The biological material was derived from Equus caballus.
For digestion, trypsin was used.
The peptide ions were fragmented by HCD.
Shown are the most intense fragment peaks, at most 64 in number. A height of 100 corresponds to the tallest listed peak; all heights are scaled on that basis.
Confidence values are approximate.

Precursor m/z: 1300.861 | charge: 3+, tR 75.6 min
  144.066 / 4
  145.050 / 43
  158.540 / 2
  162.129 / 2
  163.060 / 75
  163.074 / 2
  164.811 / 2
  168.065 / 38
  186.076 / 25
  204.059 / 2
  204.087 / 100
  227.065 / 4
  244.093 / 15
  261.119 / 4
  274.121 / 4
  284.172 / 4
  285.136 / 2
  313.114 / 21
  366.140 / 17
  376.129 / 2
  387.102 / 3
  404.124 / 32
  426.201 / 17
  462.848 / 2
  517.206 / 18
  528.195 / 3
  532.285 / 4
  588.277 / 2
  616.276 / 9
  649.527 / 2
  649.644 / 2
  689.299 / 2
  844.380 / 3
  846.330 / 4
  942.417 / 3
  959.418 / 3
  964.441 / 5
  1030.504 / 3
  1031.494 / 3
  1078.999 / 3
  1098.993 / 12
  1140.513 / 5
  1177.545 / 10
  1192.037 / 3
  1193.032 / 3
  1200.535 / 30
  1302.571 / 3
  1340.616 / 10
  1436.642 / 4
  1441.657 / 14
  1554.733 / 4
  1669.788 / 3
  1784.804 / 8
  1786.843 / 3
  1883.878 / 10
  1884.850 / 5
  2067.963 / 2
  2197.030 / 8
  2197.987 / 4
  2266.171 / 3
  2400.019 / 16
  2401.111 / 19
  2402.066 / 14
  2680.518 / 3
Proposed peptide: DQC[Carbamidomethyl]IVDDITYNVN[Glycan:HexNAc2Hex8]DTFHK picked at isotope +1
Estimated confidence: 0.90
Chemical formula: C158H247N27O84S | Explained intensity: 49% | Protein match: Fibronectin (FN1, Q28377) | Measured neutral mass: 3899.561 Da (M+1 peak)
Peak labels: [(144.066, "oxonium HexNAc fragment"), (168.065, "oxonium HexNAc-2H2O"), (186.076, "oxonium HexNAc-H2O"), (204.087, "oxonium HexNAc"), (227.065, "b2-NH3"), (244.093, "b2"), (274.121, "int(C[Carbamidomethyl]I)"), (284.172, "y2"), (285.136, "int(FH)"), (366.140, "oxonium HexHexNAc"), (376.129, "a3"), (387.102, "b3-NH3"), (404.124, "b3"), (517.206, "b4"), (528.195, "oxonium Hex2HexNAc"), (532.285, "y4"), (616.276, "b5"), (846.330, "b7"), (959.418, "b8"), (1098.993, "Y0(2+)"), (1200.535, "Y1(2+)"), (1436.642, "b12")]